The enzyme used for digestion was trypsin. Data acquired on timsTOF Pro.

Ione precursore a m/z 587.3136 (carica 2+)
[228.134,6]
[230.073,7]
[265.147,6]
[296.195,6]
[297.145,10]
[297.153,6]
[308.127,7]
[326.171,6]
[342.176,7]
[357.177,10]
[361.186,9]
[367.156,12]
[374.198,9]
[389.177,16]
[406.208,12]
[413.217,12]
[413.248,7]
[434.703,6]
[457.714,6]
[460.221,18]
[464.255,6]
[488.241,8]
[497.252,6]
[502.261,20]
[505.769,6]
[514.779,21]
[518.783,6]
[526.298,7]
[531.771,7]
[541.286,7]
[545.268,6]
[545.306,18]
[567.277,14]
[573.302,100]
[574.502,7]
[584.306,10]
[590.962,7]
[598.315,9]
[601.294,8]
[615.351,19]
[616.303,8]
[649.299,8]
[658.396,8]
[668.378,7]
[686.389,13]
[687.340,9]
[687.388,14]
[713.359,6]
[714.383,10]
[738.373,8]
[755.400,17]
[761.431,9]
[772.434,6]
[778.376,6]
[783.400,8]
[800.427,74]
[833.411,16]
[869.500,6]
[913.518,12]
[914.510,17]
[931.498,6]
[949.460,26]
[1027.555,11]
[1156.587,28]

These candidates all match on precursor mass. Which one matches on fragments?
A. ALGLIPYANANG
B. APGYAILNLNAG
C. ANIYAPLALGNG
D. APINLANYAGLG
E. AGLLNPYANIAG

The answer is B.

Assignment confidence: 0.99
Annotated peaks: 573.302 is b6, 800.427 is b8, 502.261 is internal PGYAI, 615.351 is internal PGYAIL, 460.221 is b5, 545.306 is a6, 389.177 is b4, 686.389 is b7, 913.518 is b9, 1027.555 is b10, 584.306 is y6-17, 357.177 is y4-17, 374.198 is y4, 361.186 is a4, 783.400 is b8-17, 488.241 is y5, 668.378 is b7-18, 342.176 is internal NLN, 772.434 is a8, 931.498 is y9-17